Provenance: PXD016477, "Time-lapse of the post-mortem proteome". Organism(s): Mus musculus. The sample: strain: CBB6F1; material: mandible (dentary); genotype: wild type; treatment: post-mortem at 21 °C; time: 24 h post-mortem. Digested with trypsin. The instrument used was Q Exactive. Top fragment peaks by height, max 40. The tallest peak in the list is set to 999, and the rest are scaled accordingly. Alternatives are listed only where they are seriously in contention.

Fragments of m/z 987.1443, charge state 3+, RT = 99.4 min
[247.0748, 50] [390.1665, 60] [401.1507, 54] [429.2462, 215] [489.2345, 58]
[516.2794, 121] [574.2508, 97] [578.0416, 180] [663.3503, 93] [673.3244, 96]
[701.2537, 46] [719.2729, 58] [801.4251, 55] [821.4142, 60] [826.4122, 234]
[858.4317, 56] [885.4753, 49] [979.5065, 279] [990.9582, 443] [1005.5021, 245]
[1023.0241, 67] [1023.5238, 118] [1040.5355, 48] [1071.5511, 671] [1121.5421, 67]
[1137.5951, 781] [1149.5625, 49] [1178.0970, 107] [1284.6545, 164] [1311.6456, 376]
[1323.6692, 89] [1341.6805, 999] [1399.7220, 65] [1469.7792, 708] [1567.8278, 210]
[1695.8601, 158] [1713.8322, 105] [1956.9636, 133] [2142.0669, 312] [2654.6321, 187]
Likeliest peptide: MDATANDVPSPYEVKGFPTIYFSPANK, 99%
Monoisotopic mass: 2958.4110 Da
Precursor mass error: +0.0 ppm
Intensity explained: 68%
Bond coverage: 14 of 26
Observed mass: 2958.411 Da
Order not fixed by the main ion series: M1-D2, A3-D7, P11-V14, T19-I20, P24-K27
Fragment assignments: {"b2": 247.0748, "internal-PYE": 390.1665, "b4-H2O": 401.1507, "y4": 429.2462, "internal-PYEV": 489.2345, "y5": 516.2794, "internal-PSPYE": 574.2508, "y6": 663.3503, "internal-PSPYEV": 673.3244, "b7-H2O": 701.2537, "b7": 719.2729, "y7": 826.4122, "y17++": 979.5065, "y18++": 1023.0241, "y9-NH3": 1023.5238, "y9": 1040.5355, "y19++": 1071.5511, "y10": 1137.5951, "y11": 1284.6545, "y12-H2O": 1323.6692, "y12": 1341.6805, "y13": 1469.7792, "y19": 2142.0669}